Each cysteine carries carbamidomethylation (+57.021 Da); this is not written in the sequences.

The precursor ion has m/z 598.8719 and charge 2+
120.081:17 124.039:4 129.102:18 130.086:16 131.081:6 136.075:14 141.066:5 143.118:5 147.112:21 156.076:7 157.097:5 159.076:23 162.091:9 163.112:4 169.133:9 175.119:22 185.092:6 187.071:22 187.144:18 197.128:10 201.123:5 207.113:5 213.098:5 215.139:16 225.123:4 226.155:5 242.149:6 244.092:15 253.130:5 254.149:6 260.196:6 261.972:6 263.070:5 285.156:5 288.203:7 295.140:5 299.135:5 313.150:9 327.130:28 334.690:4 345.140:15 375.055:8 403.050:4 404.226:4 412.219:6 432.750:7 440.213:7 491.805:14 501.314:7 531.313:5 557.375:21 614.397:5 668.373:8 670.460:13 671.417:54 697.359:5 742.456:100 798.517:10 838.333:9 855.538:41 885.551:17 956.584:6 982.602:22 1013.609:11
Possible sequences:
* LTPSQIGVILR, 0.99
PTMs: none
Chemical formula: C54H97N15O15
Mass error: +0.3 ppm
Matched intensity: 23%
Bonds covered: 7 of 10
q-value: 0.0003
Protein's organism: Homo sapiens
Precursor neutral mass: 1195.729 Da
Stretches of unproven order: L1-T2, G7-I9
Identified fragments:
175.119 y_1
982.602 y_9
557.375 y_5
187.144 a_2
885.551 y_8
215.139 b_2
491.805 y_9++
670.460 y_6
197.128 b_2-H2O
798.517 y_7
313.150 int PSQ
288.203 y_2
295.140 int PSQ-H2O

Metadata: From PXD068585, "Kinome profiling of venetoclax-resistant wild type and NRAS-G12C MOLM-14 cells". The biological source of the sample is Homo sapiens. The digesting enzyme was trypsin. The peptide ions were fragmented by HCD; the mass spectrometer was Q Exactive HF.